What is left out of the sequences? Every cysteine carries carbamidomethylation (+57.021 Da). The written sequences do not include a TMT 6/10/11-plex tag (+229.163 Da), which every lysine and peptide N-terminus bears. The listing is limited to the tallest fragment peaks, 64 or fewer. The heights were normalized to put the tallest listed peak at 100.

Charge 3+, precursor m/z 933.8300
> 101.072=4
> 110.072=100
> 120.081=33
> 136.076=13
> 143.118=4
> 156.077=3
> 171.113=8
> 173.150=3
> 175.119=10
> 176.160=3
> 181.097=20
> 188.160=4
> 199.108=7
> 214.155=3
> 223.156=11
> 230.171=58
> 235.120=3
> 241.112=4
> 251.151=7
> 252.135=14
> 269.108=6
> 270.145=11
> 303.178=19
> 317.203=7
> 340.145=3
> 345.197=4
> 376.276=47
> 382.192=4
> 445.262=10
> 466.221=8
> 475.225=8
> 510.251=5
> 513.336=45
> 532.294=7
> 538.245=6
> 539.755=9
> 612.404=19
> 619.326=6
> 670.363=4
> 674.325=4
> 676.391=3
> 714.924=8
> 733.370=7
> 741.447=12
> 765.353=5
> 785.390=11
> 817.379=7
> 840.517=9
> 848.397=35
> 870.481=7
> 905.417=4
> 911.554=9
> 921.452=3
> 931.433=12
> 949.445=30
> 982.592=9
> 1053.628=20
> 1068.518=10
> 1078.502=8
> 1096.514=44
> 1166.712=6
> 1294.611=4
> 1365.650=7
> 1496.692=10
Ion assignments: y1 at 376.276, y2 at 513.336, y3 at 612.404, y4 at 741.447, y5 at 840.517, y6 at 911.554, y7 at 982.592, y8 at 1053.628, y9 at 1166.712, b1 at 317.203, b2 at 445.262, b3 at 532.294, b4 at 619.326, b5 at 733.370, b6 at 848.397, b7 at 949.445, b8 at 1096.514, b10 at 1294.611, b11 at 1365.650, b12 at 1496.692, b13++ at 817.379, b7-H2O at 931.433, b8-H2O at 1078.502, a7 at 921.452, a8 at 1068.518, AV-CO internal at 143.118, AV internal at 171.113, PT-H2O internal at 181.097, PT internal at 199.108, HI-CO internal at 223.156, MH-CO internal at 241.112, HI internal at 251.151, PTA-H2O internal at 252.135, MH internal at 269.108, PTA internal at 270.145, AMH internal at 340.145, MHI internal at 382.192, PTAMH internal at 538.245, imm. Q at 101.072, imm. H at 110.072, imm. F at 120.081, intact tag at 230.171
Rank 1: SQSSNDTFPTAMHIAAAVEVHK
Certainty: 99%
PTMs: only the fixed ones
Theoretical neutral mass: 2798.4427 Da
Mass error: +9.1 ppm
Intensity explained: 83%
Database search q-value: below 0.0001
Protein match: Fumarate hydratase, mitochondrial (Fh, P97807)

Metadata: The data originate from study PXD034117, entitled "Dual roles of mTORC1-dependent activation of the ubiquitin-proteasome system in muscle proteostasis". The sample was sourced from Mus musculus. Gastrocnemius or tibialis anterior lysed in SDC, trypsin digested, TMT 10-plex labeled, high-pH fractionated into 12 fractions; nanoLC (EASY-nLC 1000, C18, 90 min gradient) on Q Exactive HF, HCD. Digested with trypsin. Spectra from Q Exactive HF.